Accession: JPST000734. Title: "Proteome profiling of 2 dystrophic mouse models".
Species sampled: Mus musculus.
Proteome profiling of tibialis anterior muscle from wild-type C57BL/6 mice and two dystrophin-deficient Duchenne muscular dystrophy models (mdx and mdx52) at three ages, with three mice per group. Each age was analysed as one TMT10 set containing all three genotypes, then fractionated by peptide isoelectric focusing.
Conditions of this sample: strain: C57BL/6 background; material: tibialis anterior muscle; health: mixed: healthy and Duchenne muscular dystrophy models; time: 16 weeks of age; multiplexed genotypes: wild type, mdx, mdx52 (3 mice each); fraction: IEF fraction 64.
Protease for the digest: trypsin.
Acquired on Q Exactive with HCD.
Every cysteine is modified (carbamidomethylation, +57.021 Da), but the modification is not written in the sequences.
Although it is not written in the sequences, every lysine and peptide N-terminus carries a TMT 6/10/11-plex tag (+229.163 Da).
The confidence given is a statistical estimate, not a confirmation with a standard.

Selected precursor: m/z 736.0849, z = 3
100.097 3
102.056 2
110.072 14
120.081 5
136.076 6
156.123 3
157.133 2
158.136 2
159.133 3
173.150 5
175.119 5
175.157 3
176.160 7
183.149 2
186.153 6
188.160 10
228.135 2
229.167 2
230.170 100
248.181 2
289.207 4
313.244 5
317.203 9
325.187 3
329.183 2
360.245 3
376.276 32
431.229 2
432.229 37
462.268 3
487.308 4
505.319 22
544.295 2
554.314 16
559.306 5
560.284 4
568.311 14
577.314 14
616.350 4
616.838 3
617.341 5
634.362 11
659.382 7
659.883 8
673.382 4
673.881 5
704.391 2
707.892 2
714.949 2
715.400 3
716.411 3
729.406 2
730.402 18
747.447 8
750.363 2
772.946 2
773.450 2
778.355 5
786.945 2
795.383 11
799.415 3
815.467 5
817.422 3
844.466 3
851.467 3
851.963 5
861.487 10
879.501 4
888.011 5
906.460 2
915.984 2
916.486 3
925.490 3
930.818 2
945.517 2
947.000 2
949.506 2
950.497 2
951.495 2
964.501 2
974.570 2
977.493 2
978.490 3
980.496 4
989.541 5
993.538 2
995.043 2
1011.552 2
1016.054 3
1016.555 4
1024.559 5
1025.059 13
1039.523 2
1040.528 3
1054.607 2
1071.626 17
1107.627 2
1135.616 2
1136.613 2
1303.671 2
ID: SDQW(diox)KPLNLEEK 0.90
Modifications: dioxidation on W4; Molecular formula: C90[13C]12H163N20[15N]3O30; Explained intensity: 61%; Bonds covered: 11 of 11; Source protein: Eukaryotic translation initiation factor 4 gamma 1 (Eif4g1, Q6NZJ6); Protein positions: 602-613; Species: Mus musculus; Measured neutral mass: 2205.233 Da; Residues whose order the peaks leave open: none
Peak labels: immonium E at 102.06 | int(LN) at 228.14 | tag ion at 230.17 | a1 at 289.21 | b1 at 317.20 | int(PLN) at 325.19 | y1 at 376.28 | b2 at 432.23 | y2-H2O at 487.31 | y2 at 505.32 | b5-H2O++ at 559.31 | b3 at 560.28 | b5++ at 568.31 | y3-H2O at 616.35 | b6++ at 616.84 | y3-NH3 at 617.34 | y3 at 634.36 | b7++ at 673.38 | b7++ isotope at 673.88 | int(QW(diox)K) at 704.39 | y8++ at 714.95 | b8++ at 730.40 | y4 at 747.45 | a4 at 750.36 | b4 at 778.36 | b9++ at 786.95 | y9-NH3++ at 815.47 | y5-NH3 at 844.47 | b10++ at 851.47 | b10++ isotope at 851.96 | y5 at 861.49 | y10-NH3++ at 879.50 | y10++ at 888.01 | b11++ at 915.98 | b11++ isotope at 916.49 | y11++ at 945.52 | y6 at 974.57 | y7-NH3 at 1054.61 | y7 at 1071.63 | a5 at 1107.63 | b5 at 1135.62 | b5 isotope at 1136.61